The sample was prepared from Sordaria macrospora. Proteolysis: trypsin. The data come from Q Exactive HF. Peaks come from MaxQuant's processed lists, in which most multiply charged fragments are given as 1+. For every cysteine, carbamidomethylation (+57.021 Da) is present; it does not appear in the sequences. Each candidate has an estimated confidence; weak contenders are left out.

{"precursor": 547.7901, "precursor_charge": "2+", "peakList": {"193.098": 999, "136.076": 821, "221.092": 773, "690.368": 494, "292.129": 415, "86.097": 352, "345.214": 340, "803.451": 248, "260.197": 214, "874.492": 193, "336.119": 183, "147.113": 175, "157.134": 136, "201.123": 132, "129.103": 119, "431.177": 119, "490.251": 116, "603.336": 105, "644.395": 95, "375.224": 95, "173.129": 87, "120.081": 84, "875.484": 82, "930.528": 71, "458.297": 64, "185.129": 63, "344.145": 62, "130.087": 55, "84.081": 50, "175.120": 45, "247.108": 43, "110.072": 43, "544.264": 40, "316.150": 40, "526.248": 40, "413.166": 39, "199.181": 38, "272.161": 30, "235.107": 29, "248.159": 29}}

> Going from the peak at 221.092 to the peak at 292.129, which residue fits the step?
The residue matching the gap of 71.037 is alanine (A), residue mass 71.037.

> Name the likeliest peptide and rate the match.
GYALSIDDLK
How sure: secure
Close rivals: none

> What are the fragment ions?
mz,ion
193.098,a2+
136.076,Imm-Y
221.092,b2+
690.368,y6+
292.129,b3+
86.097,Imm-L/I
803.451,y7+
260.197,y2+
874.492,y8+
147.113,y1+
157.134,internal AL-CO
201.123,internal LS
129.103,y1-H2O+
431.177,internal SIDD
490.251,y4+
603.336,y5+
375.224,y3+
173.129,internal LS-CO
185.129,internal AL
344.145,internal IDD
130.087,y1-NH3+
84.081,Imm-K-NH3
316.150,internal SID
272.161,internal ALS
235.107,internal YA

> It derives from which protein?
Transketolase (SMACR_04018, A0A8S8ZPE7), residues 83 to 92.

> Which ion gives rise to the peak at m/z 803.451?
The annotation at m/z 803.451 is y7+, which stands for the last 7 residues (LSIDDLK), charge 1+.